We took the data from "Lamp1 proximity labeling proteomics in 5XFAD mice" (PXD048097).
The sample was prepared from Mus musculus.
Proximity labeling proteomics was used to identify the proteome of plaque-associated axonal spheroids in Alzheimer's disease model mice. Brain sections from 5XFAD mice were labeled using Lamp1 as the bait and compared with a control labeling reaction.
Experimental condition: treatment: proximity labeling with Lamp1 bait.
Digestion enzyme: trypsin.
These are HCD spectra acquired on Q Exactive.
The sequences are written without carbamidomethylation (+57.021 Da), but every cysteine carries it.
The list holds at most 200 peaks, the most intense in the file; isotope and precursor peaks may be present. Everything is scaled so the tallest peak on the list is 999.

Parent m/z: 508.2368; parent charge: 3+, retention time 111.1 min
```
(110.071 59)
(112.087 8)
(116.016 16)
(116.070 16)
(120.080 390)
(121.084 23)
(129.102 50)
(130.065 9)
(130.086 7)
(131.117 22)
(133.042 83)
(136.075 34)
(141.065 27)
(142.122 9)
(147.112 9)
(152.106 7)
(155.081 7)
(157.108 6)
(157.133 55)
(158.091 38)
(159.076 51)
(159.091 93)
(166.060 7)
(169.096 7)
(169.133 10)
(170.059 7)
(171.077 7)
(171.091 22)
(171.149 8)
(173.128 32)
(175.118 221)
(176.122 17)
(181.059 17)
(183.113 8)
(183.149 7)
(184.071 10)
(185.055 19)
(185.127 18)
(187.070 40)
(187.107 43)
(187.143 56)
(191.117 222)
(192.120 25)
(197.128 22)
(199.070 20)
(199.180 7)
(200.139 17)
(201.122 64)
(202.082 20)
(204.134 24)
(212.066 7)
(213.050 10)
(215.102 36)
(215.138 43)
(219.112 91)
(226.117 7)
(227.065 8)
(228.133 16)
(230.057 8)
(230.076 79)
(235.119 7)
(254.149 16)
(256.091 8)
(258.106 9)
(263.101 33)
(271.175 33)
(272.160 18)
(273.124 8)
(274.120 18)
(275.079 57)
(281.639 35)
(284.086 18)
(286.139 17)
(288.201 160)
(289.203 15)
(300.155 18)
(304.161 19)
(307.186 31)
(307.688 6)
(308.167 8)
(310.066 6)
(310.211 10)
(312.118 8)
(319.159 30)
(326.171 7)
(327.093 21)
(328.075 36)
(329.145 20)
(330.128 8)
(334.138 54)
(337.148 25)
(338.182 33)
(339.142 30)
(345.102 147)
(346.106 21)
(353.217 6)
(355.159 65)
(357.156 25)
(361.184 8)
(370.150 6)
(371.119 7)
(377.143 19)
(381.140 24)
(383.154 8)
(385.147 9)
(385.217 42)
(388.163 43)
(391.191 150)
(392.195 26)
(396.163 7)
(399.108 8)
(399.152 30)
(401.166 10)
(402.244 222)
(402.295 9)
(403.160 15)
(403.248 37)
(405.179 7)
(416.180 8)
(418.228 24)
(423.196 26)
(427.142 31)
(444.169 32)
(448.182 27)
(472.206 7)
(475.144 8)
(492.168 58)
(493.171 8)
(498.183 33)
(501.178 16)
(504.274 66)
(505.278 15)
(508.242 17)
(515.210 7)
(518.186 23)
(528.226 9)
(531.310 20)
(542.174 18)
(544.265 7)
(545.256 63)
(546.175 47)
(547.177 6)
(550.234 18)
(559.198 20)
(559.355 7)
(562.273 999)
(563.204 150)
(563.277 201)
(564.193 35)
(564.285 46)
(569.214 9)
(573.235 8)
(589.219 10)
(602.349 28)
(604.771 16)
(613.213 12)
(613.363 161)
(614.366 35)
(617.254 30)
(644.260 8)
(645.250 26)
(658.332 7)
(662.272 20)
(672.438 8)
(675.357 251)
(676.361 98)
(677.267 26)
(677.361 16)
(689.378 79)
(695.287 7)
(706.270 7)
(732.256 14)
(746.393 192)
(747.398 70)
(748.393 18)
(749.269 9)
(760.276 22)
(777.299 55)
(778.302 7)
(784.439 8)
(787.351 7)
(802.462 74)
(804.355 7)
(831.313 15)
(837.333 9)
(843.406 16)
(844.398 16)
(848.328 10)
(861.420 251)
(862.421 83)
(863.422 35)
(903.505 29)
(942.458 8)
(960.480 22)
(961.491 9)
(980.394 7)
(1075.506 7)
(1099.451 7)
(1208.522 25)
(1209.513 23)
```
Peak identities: 175.118 [y1], 288.201 [y2], 402.244 [y3], 562.273 [y4], 281.639 [y4^2+], 675.357 [y5], 338.182 [y5^2+], 746.393 [y6], 861.420 [y7], 960.480 [y8], 1075.506 [y9], 219.112 [b2], 334.138 [b3], 448.182 [b4], 563.204 [b5], 662.272 [b6], 777.299 [b7], 157.108 [y1-H2O], 158.091 [y1-NH3], 271.175 [y2-NH3], 385.217 [y3-NH3], 544.265 [y4-H2O], 273.124 [y4-NH3^2+], 658.332 [y5-NH3], 843.406 [y7-H2O], 844.398 [y7-NH3], 546.175 [b5-NH3], 644.260 [b6-H2O], 645.250 [b6-NH3], 760.276 [b7-NH3], 831.313 [b8-NH3], 191.117 [a2], 157.133 [internal AL-CO], 159.076 [internal DA-CO], 185.127 [internal AL], 187.070 [internal DA], 187.107 [internal DV-CO], 200.139 [internal NL-CO], 202.082 [internal DN-CO], 215.102 [internal DV], 228.133 [internal NL], 230.076 [internal DN], 263.101 [internal FD], 274.120 [internal LC], 275.079 [internal CN], 286.139 [internal VDA], 300.155 [internal DAL], 329.145 [internal NDV], 330.128 [internal DVD], 345.102 [internal DND], 377.143 [internal FDN], 388.163 [internal LCN], 401.166 [internal DVDA], 444.169 [internal DNDV], 492.168 [internal FDND], 112.087 [R-NH3 immonium], 120.080 [F immonium], 133.042 [C(cam) immonium], 121.084 [F immonium M+1], 176.122 [y1 M+1], 192.120 [a2 M+1], 289.203 [y2 M+1], 346.106 [internal DND M+1], 403.248 [y3 M+1], 493.171 [internal FDND M+1], 547.177 [b5-NH3 M+1], 563.277 [y4 M+1], 564.285 [y4 M+2], 676.361 [y5 M+1], 677.361 [y5 M+2], 747.398 [y6 M+1], 778.302 [b7 M+1], 862.421 [y7 M+1], 863.422 [y7 M+2], 961.491 [y8 M+1]
Best hit: AFDNDVDALCNLR
Reliability: almost certain
Monoisotopic mass: 1521.6882 Da
Error: +0.2 ppm
Bond coverage: 11 of 12
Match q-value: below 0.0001
Residues the ladder does not order: A1-F2